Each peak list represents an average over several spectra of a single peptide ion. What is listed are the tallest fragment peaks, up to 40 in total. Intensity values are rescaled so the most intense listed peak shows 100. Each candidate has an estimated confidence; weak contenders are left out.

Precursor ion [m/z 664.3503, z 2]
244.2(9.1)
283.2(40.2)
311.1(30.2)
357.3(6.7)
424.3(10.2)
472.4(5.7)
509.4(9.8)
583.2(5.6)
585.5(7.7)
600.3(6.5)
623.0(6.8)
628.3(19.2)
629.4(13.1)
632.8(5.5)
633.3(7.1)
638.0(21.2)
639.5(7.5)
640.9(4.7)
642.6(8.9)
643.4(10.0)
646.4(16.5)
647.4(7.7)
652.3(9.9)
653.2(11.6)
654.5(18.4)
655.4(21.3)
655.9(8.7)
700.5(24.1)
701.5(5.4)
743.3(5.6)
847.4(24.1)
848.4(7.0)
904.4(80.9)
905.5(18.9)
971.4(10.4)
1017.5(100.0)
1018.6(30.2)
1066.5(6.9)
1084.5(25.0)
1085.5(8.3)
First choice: YFLGFDLDLPK
Confidence: near certain, 99%
Mods: none; Calculated mass: 1326.6860 Da; Explained intensity: 76%; Bonds covered: 8 of 10; Protein match: Lanosterol synthase erg7 (erg7, Q10231); Organism: Schizosaccharomyces pombe; Residues whose order the peaks leave open: Y1-F2, P10-K11
Explained peaks:
ion	m/z
y9	1017.5
y8	904.4
a2	283.2
y9 M+1	1018.6
b2	311.1
b9	1084.5
y6	700.5
y7	847.4
prec-18^2+	655.4
b5	628.3
y8 M+1	905.5
b8	971.4
b3 or y7^2+	424.3
y9^2+	509.4
y2	244.2
b9 M+1	1085.5
y5	585.5
y7 M+1	848.4
b9-18	1066.5
y3	357.3
a5	600.3
y4	472.4
b6	743.3
y6 M+1	701.5

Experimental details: Organism(s): Schizosaccharomyces pombe. MS/MS fragmentation: CID. MS2 resolution: low (0.5 m/z tolerance).